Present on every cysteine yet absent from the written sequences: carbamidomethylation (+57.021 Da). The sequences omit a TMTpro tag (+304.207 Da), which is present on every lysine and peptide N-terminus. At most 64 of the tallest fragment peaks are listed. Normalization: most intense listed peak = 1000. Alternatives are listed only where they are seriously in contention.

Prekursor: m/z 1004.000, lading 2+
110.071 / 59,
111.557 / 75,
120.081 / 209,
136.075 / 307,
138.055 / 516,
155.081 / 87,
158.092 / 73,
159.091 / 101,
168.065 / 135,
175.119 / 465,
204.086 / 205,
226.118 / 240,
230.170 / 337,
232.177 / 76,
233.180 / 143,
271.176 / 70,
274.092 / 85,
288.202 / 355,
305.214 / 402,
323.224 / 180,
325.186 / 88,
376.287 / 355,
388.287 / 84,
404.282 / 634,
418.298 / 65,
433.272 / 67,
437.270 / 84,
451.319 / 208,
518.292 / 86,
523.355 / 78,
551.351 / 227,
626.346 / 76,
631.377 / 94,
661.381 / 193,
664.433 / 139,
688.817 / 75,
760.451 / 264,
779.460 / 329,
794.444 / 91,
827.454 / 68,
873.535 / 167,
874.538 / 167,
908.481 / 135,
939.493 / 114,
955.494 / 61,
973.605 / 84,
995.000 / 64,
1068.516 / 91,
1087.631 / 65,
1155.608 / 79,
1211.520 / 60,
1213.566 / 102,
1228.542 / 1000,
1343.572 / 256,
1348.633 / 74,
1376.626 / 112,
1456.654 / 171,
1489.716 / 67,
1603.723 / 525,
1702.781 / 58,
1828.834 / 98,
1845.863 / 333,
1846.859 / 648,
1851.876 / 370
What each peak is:
- 175.12: y_1 +R
- 288.20: y_2 +L
- 518.29: y_4 +TE
- 631.38: y_5 +I
- 794.44: y_6 +Y
- 908.48: y_7 +N
- 1068.52: y_8 +C
- 1228.54: y_9 +C
- 1343.57: y_10 +D
- 1456.65: y_11 +L
- 1603.72: y_12 +F
- 404.28: b_1 +V
- 551.35: b_2 +F
- 664.43: b_3 +L
- 779.46: b_4 +D
- 939.49: b_5 +C
- 1213.57: b_7 +CN
- 1376.63: b_8 +Y
- 1489.72: b_9 +I
- 158.09: y_1-NH3
- 271.18: y_2-NH3
- 1211.52: y_9-NH3
- 1702.78: b_11-NH3
- 376.29: a_1
- 523.36: a_2
- 1348.63: a_8
- 995.00: precursor-H2O^2+
- 120.08: imm. F
- 136.08: imm. Y
- 305.21: whole tag
Suggested sequence: VFLDCCNYITELR
Chance of being right: 99%
Mods: only the fixed ones
Calculated monoisotopic mass: 2005.9926 Da
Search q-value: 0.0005
Protein's organism: Homo sapiens
Neutral mass: 2005.985 Da

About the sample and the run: In terms of species, the sample is from Homo sapiens. Digestion was done with trypsin. Fragmentation: HCD; instrument: Orbitrap Exploris 480.